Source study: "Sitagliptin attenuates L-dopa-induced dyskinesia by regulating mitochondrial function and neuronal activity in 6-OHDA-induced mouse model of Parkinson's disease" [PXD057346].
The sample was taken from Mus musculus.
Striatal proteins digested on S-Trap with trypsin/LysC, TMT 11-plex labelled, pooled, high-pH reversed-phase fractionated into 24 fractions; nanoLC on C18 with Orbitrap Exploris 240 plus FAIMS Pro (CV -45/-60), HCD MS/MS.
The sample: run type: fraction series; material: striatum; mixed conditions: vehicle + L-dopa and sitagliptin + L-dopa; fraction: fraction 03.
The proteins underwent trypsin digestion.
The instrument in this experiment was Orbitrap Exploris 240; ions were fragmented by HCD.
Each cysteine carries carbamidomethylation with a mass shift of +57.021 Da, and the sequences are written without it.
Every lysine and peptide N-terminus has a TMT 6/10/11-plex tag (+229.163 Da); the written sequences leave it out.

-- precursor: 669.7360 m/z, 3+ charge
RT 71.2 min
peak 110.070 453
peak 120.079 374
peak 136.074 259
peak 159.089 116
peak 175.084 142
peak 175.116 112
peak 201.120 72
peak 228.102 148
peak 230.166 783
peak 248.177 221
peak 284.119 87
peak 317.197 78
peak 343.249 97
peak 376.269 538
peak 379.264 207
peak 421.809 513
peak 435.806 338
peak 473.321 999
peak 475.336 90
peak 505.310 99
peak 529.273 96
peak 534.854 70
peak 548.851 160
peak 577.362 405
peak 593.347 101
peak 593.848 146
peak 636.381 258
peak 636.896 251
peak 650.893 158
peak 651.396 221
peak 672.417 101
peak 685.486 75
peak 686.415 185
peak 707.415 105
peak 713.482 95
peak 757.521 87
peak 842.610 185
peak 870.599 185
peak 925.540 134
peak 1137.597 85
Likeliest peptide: IKGLPEGFAYPK, confident, 99%
Modified residues: only the fixed ones
Explained intensity: 65%
Bonds covered: 9 of 11
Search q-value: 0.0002
Source protein: Sulfide:quinone oxidoreductase, mitochondrial (Sqor, Q9R112)
Position in protein: 154-165
Neutral mass: 2006.186 Da
Order not shown by the fragments: K2-G3, P5-E6
Fragment ions:
  473.321 y2
  230.166 whole tag
  376.269 y1
  577.362 b7²⁺
  120.079 immonium F
  435.806 b4²⁺
  136.074 immonium Y
  636.381 y3
  651.396 b8²⁺ M+1
  379.264 b3²⁺
  842.610 a4
  686.415 b9²⁺
  870.599 b4
  548.851 b6²⁺
  650.893 b8²⁺
  707.415 y4
  343.249 b1
  284.119 internal PEG
  757.521 b3
  1137.597 y8